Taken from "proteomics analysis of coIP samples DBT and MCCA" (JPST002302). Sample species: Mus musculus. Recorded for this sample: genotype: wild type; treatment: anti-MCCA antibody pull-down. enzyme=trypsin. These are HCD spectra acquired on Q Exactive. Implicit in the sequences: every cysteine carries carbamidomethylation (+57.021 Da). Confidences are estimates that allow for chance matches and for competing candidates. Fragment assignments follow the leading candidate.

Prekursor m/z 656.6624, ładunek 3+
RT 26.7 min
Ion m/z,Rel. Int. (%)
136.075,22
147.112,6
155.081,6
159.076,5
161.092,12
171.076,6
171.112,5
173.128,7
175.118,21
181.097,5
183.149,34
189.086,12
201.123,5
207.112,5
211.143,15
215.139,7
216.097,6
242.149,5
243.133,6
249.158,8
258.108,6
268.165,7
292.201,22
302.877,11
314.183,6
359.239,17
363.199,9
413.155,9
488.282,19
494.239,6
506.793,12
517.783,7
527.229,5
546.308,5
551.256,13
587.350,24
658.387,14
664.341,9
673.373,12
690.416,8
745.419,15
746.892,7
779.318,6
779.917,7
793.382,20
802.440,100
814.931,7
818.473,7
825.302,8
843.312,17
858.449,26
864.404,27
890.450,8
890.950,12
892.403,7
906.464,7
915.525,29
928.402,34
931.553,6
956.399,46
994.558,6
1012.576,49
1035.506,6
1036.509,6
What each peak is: none made
Proposed sequence: unidentified
Observed mass: 1966.965 Da